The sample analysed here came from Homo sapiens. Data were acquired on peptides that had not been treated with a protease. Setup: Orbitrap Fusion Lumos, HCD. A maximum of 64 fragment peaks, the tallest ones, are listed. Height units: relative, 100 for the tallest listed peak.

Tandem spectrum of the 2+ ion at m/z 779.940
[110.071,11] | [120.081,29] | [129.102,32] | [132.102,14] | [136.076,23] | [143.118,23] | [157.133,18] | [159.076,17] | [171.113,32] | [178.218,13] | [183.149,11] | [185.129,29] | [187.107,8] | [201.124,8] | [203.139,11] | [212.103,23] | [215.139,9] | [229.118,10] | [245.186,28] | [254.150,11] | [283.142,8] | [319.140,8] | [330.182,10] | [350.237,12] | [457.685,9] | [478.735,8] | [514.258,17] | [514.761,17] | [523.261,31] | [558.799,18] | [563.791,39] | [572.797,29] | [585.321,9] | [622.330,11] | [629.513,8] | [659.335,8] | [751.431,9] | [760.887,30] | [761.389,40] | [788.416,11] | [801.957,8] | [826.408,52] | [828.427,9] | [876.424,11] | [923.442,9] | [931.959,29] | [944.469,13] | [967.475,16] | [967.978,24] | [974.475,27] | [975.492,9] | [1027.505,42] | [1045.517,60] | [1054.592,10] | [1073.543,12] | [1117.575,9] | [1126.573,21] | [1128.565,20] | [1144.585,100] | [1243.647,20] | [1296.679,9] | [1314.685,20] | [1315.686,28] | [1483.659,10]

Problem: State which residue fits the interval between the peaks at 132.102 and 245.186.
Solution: The interval measures 113.084 and matches leucine or isoleucine (L/I), residue mass 113.084.

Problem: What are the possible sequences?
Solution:
1. AVSADSKGLDTVVALL, 0.99

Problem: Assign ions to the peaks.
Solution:
132.102,y1
245.186,y2
171.113,b2
659.335,b7
944.469,b10
1045.517,b11
523.261,b11++
1144.585,b12
572.797,b12++
1243.647,b13
622.330,b13++
1314.685,b14
1027.505,b11-H2O
514.258,b11-H2O++
1126.573,b12-H2O
563.791,b12-H2O++
1296.679,b14-H2O
143.118,a2
157.133,AL-CO internal
159.076,SA internal
185.129,AL internal
187.107,VS internal
201.124,TV internal
229.118,LD internal
514.761,b11-H2O++ M+1
1315.686,b14 M+1

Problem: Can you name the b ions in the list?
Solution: b2, b7, b10, b11, b12, b13 and b14.